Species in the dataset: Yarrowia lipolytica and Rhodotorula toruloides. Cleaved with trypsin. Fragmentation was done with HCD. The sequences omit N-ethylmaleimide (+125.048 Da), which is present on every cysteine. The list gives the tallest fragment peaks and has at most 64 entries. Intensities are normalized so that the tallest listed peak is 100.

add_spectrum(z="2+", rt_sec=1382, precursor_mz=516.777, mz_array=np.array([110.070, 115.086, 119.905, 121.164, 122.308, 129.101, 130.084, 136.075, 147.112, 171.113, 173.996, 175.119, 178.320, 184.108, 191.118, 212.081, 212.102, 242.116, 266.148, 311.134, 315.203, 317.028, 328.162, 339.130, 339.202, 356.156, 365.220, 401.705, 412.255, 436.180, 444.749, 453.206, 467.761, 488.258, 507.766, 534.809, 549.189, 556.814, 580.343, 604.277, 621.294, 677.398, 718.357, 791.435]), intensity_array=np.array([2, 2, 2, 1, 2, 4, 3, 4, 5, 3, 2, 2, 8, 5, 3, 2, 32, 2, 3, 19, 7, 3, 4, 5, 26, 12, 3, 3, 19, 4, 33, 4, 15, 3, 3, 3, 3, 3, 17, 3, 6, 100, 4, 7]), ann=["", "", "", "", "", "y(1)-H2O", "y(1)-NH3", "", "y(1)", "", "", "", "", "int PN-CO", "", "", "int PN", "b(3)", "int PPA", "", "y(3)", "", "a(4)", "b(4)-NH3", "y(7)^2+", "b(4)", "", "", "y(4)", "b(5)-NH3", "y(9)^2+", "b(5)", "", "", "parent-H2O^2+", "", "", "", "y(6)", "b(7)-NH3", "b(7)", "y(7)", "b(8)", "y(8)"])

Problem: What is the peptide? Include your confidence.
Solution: SGPNPPAPPAK [0.99]

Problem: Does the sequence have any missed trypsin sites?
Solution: No, none.

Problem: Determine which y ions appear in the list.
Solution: y1, y3, y4, y6, y7, y8 and y9.